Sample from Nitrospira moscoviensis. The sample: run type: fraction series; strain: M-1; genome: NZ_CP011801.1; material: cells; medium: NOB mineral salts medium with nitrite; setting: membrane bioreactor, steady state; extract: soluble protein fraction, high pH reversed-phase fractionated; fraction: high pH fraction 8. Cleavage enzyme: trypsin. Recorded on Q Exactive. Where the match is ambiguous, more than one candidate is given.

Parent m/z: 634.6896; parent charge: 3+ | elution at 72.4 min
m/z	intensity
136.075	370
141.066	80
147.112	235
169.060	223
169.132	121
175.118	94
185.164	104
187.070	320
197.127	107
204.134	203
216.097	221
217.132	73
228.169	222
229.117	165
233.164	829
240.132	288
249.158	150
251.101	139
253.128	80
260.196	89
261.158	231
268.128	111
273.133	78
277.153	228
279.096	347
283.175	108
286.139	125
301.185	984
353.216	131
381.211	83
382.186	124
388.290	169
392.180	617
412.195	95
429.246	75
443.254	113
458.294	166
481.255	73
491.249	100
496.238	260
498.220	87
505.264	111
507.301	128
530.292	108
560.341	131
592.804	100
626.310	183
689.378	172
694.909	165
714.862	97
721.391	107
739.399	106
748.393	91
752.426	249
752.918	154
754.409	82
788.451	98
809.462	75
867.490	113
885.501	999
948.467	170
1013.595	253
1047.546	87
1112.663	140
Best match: EGVLDYLVKPVEGDKLK [0.99]
Share of listed intensity explained: 46%
Bonds covered: 13 of 16
Organism: Nitrospira moscoviensis
Order not fixed by the main ion series: E1-G2, Y6-L7, G13-D14
What each peak is: 136.075 -> imm Y; 147.112 -> y1; 169.060 -> b2-H2O; 187.070 -> b2; 260.196 -> y2; 268.128 -> b3-H2O; 286.139 -> b3; 381.211 -> b4-H2O; 388.290 -> y3; 392.180 -> int(LDY); 443.254 -> y8 2+; 491.249 -> int(VLDY); 496.238 -> b5-H2O; 498.220 -> int(PVEGD); 505.264 -> int(LDYL); 507.301 -> y9 2+; 560.341 -> y5; 626.310 -> int(PVEGDK); 689.378 -> y6; 694.909 -> y12 2+; 752.426 -> y13 2+; 788.451 -> y7; 867.490 -> y8-H2O; 885.501 -> y8; 1013.595 -> y9; 1112.663 -> y10
Likely co-fragmented peptide: FLSQPFHVAEAFTGAPGK (3+), giving 204.134 -> y2; 261.158 -> b2; 301.185 -> y3; 429.246 -> y5; 530.292 -> y6; 748.393 -> y8; 1047.546 -> y11